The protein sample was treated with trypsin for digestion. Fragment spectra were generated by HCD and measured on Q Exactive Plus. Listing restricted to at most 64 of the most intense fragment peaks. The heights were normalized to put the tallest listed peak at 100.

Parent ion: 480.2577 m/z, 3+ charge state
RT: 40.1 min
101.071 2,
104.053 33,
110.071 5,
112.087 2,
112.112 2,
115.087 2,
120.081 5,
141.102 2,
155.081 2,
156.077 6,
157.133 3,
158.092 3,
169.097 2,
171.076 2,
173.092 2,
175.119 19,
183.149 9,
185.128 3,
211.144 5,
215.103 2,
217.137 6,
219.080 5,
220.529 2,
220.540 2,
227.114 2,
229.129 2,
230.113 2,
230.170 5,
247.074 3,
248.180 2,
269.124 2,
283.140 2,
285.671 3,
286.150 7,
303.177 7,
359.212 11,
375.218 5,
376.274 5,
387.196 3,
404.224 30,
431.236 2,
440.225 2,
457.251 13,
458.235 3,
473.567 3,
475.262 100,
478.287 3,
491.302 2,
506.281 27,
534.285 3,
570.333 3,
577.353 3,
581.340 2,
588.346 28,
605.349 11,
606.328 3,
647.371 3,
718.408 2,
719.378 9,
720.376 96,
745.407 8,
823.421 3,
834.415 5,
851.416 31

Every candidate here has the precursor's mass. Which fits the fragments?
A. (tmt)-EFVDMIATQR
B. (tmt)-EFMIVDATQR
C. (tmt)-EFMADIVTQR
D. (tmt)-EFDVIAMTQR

Candidate A: (tmt)-EFVDMIATQR. Series b and y, matched ions: 11 for A, 6 for B, 5 for C and 7 for D.

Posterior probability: 99%
Ion assignments: 175.119 y1, 303.177 y2, 404.224 y3, 475.262 y4, 588.346 y5, 834.415 y7, 359.212 b1, 506.281 b2, 605.349 b3, 720.376 b4, 851.416 b5, 158.092 y1-17, 286.150 y2-17, 387.196 y3-17, 457.251 y4-18, 458.235 y4-17, 229.129 y4-18^2, 570.333 y5-18, 285.671 y5-18^2, 478.287 a2, 577.353 a3, 823.421 a5, 155.081 internal AT-18, 157.133 internal IA-28, 173.092 internal AT, 185.128 internal IA, 215.103 internal VD, 219.080 internal DM-28, 230.113 internal TQ, 247.074 internal DM, 101.071 imm(Q), 104.053 imm(M), 112.087 imm(R-17), 120.081 imm(F), 230.170 intact tag